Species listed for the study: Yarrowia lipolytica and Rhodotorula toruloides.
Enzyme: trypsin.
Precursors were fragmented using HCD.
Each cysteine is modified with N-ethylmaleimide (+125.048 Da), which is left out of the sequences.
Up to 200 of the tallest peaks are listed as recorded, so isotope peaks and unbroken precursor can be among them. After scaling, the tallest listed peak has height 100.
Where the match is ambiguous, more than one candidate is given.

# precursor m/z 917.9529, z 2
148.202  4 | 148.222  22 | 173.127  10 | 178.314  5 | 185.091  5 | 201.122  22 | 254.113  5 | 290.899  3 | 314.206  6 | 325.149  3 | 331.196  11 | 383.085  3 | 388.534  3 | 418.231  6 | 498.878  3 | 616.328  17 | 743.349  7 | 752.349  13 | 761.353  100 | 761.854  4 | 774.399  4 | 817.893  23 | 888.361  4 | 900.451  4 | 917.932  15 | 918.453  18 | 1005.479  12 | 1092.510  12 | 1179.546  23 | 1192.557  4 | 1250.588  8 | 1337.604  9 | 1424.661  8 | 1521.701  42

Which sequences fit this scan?
SLLPSSASSSGSGTPTSPSK (99%)

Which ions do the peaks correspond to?
173.127 = a2; 185.091 = int(PS); 201.122 = b2; 314.206 = b3; 331.196 = y3; 418.231 = y4; 616.328 = y6; 752.349 = y17-18^2; 761.353 = y17^2; 761.854 = y17^2 13C; 774.399 = y8; 817.893 = y18^2; 900.451 = y10-18; 1005.479 = y11; 1092.510 = y12; 1179.546 = y13; 1250.588 = y14; 1337.604 = y15; 1424.661 = y16; 1521.701 = y17

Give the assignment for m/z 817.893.
m/z 817.893 = y18^2; the last 18 residues (LPSSASSSGSGTPTSPSK), charge 2+.

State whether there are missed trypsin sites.
There are none.

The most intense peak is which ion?
m/z 761.353 is due to y17^2, that is, the last 17 residues (PSSASSSGSGTPTSPSK), charge 2+.